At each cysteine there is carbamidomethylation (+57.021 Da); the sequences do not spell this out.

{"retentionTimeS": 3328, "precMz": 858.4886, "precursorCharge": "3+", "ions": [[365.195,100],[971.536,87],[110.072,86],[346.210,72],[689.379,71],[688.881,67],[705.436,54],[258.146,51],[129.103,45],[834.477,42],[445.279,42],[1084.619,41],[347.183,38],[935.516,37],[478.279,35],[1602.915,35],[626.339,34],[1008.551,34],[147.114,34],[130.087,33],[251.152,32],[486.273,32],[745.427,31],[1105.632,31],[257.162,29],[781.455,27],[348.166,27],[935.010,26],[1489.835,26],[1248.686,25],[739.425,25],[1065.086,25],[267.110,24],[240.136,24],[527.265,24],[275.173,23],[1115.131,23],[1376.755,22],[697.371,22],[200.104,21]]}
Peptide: LNHIFRPQIEQIIHEFLVAQK, 99%
Modifications: none; Formula: C120H189N33O30; Error: +6.3 ppm; Matched intensity: 92%; Organism: Homo sapiens; Observed mass: 2572.444 Da
Peaks accounted for: 147.114 -> y1, 275.173 -> y2, 346.210 -> y3, 445.279 -> y4, 705.436 -> y6, 834.477 -> y7, 971.536 -> y8, 486.273 -> y8^2+, 1084.619 -> y9, 365.195 -> b3, 478.279 -> b4, 781.455 -> b6, 1248.686 -> b10, 1376.755 -> b11, 688.881 -> b11^2+, 1489.835 -> b12, 745.427 -> b12^2+, 1602.915 -> b13, 935.010 -> b15^2+, 1008.551 -> b16^2+, 1065.086 -> b17^2+, 129.103 -> y1-18, 130.087 -> y1-17, 257.162 -> y2-18, 258.146 -> y2-17, 347.183 -> b3-18, 348.166 -> b3-17, 1105.632 -> b18-18^2+, 200.104 -> AQ internal, 251.152 -> HI internal, 267.110 -> HE internal, 527.265 -> IHEF internal, 110.072 -> imm(H), 689.379 -> b11^2+ 13C, 935.516 -> b15^2+ 13C

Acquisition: Biological source: Homo sapiens. Digestion of the proteins employed trypsin. Note that fragmentation was by HCD.